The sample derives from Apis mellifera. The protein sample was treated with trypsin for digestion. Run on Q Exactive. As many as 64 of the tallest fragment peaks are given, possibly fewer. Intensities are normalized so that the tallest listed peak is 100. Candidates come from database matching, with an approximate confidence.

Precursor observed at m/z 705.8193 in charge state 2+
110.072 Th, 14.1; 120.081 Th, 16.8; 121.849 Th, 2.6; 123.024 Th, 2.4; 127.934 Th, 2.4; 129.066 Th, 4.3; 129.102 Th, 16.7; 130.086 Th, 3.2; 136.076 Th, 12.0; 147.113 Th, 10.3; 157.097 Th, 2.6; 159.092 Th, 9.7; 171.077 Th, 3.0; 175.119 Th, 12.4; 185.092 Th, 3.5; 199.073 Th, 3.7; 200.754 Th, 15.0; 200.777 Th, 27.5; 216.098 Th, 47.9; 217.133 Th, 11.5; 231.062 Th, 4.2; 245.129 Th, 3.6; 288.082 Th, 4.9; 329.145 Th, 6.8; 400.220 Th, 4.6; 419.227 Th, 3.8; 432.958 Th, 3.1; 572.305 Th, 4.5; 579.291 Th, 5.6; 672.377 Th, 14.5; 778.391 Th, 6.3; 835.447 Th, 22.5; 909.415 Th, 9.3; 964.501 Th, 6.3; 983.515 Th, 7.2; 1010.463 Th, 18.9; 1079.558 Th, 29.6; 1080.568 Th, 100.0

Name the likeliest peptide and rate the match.
  DDGLTMAQEFQR [0.99]

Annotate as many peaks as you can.
120.081: F immonium; 175.119: y1; 231.062: b2; 288.082: b3; 579.291: y4; 778.391: y6; 909.415: y7; 1010.463: y8

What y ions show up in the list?
y1, y4, y6, y7 and y8.